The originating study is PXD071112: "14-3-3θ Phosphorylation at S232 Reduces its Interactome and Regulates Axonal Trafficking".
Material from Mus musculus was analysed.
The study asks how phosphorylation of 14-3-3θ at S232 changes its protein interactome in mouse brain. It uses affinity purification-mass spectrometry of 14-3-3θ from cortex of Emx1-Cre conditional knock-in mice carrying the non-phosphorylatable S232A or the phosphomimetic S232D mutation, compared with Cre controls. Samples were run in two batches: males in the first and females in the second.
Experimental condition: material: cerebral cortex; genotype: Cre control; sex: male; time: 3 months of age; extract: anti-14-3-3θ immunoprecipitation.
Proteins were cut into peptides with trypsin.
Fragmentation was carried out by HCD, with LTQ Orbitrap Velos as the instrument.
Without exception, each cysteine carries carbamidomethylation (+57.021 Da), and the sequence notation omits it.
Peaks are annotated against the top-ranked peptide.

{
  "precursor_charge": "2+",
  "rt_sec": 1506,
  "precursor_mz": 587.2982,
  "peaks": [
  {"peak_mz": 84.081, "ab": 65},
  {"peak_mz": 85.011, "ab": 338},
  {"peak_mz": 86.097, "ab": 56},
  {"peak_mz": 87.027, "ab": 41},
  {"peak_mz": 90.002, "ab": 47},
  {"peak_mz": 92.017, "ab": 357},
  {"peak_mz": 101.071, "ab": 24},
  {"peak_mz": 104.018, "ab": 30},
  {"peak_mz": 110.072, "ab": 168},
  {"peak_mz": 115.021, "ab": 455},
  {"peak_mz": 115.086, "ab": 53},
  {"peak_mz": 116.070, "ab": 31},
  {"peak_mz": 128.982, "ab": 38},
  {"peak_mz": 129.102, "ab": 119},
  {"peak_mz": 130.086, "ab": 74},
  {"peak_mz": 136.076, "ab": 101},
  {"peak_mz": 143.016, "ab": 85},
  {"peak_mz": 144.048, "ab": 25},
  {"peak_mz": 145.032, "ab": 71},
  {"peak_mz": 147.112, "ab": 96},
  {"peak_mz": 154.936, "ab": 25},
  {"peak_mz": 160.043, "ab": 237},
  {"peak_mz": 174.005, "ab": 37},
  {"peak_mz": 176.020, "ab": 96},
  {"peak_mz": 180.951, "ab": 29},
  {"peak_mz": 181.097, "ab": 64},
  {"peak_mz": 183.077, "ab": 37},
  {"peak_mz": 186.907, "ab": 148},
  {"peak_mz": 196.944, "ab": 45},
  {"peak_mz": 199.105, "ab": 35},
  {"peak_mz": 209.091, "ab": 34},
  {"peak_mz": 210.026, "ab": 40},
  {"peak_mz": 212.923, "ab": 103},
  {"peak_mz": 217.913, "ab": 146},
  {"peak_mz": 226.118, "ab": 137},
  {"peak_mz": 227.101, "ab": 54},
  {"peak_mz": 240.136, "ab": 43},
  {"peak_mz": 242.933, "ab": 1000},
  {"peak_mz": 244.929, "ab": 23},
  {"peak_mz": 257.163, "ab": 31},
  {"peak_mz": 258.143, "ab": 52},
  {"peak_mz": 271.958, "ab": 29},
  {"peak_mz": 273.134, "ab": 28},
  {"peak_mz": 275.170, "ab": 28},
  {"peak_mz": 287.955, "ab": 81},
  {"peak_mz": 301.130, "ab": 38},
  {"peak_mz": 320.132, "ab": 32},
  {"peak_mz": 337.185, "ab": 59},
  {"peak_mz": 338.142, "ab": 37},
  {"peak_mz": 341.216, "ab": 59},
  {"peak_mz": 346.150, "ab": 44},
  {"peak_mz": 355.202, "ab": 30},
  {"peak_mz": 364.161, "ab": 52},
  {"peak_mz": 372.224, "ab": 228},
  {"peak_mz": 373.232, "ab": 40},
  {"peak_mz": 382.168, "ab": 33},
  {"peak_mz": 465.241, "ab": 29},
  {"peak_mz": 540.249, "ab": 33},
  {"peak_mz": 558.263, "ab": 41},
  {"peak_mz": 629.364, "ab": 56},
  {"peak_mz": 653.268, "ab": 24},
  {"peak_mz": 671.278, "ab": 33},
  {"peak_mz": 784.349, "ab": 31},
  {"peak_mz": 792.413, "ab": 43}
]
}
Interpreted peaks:
y1 +K 147.11
y2 +Q 275.17
y3 +P 372.22
y6 +GSL 629.36
y7 +Y 792.41
y8^2+ +H 465.24
b3 +(+42.01)-TTH 382.17
y1-H2O 129.10
y1-NH3 130.09
y2-NH3 258.14
y3-NH3 355.20
b2-H2O 227.10
b3-H2O 364.16
b6-H2O 671.28
b7-H2O 784.35
a1 116.07
K-NH3 immonium 84.08
L/I immonium 86.10
Q immonium 101.07
H immonium 110.07
Y immonium 136.08
Peptide call: (+42.01)-TTHYGSLPQK 0.85; alternatively something else 0.15
Error: -0.6 ppm; Explained intensity: 24%; Backbone bonds with an ion: 6 of 9; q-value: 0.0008; Protein match: Myelin basic protein (Mbp, P04370); Species: Mus musculus; Neutral mass: 1172.582 Da